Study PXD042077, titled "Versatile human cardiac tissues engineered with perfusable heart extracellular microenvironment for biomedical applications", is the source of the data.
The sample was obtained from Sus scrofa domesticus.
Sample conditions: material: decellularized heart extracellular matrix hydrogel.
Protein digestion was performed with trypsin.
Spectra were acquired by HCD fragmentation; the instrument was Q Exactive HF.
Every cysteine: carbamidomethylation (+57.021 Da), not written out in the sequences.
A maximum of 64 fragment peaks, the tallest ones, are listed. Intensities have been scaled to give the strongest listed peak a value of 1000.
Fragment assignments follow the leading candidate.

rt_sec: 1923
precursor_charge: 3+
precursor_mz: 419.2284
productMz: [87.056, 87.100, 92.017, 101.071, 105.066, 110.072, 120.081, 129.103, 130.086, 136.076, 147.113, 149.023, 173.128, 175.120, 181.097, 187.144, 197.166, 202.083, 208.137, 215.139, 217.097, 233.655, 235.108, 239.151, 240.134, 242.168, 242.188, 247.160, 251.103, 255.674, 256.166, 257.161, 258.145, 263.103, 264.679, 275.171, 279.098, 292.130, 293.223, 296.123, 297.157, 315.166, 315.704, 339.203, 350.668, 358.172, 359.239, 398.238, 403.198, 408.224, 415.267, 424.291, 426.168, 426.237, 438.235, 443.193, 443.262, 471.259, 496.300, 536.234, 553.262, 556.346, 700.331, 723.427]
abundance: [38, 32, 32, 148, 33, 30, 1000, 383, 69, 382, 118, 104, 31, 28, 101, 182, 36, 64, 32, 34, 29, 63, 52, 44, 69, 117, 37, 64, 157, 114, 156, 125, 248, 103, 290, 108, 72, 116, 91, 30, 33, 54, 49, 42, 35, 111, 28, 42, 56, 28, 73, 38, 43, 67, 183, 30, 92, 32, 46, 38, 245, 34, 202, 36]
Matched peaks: 147.113 y1, 275.171 y2, 438.235 y3, 553.262 y4, 700.331 y5, 350.668 y5++, 242.188 b2, 443.262 b4, 556.346 b5, 129.103 y1-H2O, 130.086 y1-NH3, 257.161 y2-H2O, 258.145 y2-NH3, 536.234 y4-NH3, 339.203 b3-NH3, 426.237 b4-NH3, 415.267 a4, 202.083 int. NS, 235.108 int. FD-CO, 251.103 int. DY-CO, 263.103 int. FD, 279.098 int. DY, 292.130 int. YQ, 297.157 int. NSL-H2O, 315.166 int. NSL, 426.168 int. FDY, 87.056 immonium N, 101.071 immonium Q, 120.081 immonium F, 136.076 immonium Y
Top candidate: LKNSLFDYQK, near certain, 99%
Monoisotopic mass: 1254.6608 Da
Mass error: +2.0 ppm
Intensity explained: 66%
Cleavages seen: 7 of 9
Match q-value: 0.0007
Neutral mass: 1254.663 Da
Stretches of unproven order: L1-K2, N3-S4